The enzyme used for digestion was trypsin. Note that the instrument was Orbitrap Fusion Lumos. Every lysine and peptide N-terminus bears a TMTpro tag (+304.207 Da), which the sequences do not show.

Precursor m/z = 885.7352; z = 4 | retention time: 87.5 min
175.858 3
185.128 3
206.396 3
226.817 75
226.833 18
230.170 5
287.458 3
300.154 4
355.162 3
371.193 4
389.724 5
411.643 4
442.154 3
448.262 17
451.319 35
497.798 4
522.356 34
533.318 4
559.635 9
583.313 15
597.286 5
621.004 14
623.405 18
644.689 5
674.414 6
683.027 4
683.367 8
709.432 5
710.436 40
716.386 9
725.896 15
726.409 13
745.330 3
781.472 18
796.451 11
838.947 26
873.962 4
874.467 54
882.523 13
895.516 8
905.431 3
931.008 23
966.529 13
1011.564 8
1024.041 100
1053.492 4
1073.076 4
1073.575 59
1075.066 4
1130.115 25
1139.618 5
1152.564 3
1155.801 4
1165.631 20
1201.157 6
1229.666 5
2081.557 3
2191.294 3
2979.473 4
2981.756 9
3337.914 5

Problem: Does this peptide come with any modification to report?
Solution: Negative.

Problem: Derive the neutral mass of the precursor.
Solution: 3538.912 Da, obtained as 4 × (m/z − 1.00728).

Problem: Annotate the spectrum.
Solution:
451.319 y1
522.356 y2
623.405 y3
710.436 y4
781.472 y5
882.523 y6
1011.564 y7
1139.618 y9
683.367 b4
796.451 b5
895.516 b6
725.896 b11++
838.947 b13++
874.467 b14++
931.008 b15++
966.529 b16++
1024.041 b17++
1073.575 b18++
1130.115 b19++
1165.631 b20++
1201.157 b21++
1229.666 b22++
185.128 AI internal
300.154 IAD internal
371.193 AIAD internal
597.286 PEAIAD internal

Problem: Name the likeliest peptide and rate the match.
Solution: AGYSLVVADRNPEAIADVIAAGAETASTAK 0.99

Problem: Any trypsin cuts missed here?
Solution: The peptide has 1, after R10.

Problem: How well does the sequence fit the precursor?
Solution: From the calculated m/z, 885.7355, an error of -0.3 ppm follows.